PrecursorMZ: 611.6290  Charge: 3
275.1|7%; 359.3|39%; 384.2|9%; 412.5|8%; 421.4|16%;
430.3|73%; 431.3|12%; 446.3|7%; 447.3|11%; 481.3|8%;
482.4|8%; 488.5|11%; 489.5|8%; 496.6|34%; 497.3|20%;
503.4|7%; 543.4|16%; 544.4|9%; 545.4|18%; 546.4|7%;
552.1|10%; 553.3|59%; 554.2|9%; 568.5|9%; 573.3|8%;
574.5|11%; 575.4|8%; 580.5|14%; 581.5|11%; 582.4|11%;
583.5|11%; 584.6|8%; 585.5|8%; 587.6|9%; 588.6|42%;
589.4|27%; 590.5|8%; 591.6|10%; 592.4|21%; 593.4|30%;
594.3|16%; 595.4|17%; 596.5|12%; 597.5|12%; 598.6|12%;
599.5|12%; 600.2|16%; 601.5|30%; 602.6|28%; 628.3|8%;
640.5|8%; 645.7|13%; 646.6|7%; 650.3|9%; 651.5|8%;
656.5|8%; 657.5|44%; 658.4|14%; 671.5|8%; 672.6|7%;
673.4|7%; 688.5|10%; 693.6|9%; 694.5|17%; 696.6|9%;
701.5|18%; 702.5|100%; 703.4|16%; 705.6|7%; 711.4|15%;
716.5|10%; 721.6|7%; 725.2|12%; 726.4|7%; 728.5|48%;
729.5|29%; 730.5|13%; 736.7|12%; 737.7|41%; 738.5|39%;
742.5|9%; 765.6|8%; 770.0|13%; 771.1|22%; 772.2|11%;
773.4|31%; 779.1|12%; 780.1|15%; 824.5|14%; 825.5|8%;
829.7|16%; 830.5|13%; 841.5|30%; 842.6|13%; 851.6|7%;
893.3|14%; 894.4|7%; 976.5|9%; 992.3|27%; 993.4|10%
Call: NC(cam)PMM(ox)DQVIANIAALR
Confidence: 55%
Lower-ranked matches: NC(cam)PM(ox)MDQVIANIAALR 45%
The doubt is over which residue is modified.
Matched peaks for the first candidate: 275.1 b2+; 359.3 y3+; 421.4 y8++; 430.3 y4+; 431.3 y4+ M+1; 496.6 b8++; 543.4 y5+; 553.3 b9++; 588.6 b10++; 592.4 y11++; 640.5 y6-NH3+; 650.3 b5+; 657.5 y6+; 658.4 y6+ M+1; 702.5 b12++; 711.4 y7-NH3+; 728.5 y7+; 729.5 y7+ M+1; 737.7 b13++; 773.4 b14++; 780.1 y14++; 841.5 y8+; 842.6 y8+ M+1; 893.3 b7+; 894.4 b7+ M+1; 992.3 b8+; 993.4 b8+ M+1

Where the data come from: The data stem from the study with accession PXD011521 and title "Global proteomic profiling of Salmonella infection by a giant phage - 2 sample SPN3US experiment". Digestion: trypsin. Note that the instrument was LTQ Orbitrap Velos. Fragment masses are of low resolution, good to about 0.5 m/z.